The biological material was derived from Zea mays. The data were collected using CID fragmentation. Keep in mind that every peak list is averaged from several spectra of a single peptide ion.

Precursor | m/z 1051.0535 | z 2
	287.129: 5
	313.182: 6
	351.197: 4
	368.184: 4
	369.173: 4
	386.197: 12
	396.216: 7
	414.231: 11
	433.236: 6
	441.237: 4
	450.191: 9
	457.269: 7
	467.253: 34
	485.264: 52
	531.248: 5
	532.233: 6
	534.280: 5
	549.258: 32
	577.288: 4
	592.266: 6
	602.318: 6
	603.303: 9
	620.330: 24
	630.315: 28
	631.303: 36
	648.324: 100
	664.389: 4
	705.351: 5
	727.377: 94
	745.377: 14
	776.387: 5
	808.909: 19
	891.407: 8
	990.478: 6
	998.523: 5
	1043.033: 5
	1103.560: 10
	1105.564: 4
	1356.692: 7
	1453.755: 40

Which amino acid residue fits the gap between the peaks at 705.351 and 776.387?
Delta = 71.036; match: alanine (A) (residue mass 71.037).

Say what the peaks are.
287.129 = int(NTA), 313.182 = b3, 351.197 = int(PPGV), 386.197 = int(VNTA), 396.216 = b4-H2O, 414.231 = b4, 450.191 = int(NTAY), 457.269 = a5, 467.253 = b5-H2O, 485.264 = b5, 592.266 = y5, 620.330 = a6, 631.303 = b6-NH3, 648.324 = b6, 705.351 = y6, 727.377 = y14++, 745.377 = b7, 776.387 = y7, 808.909 = y15++, 891.407 = y8, 990.478 = y9, 998.523 = b10, 1103.560 = y10, 1356.692 = y13, 1453.755 = y14

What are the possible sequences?
VVNTAYPPGVLVDAINEAMK [99%]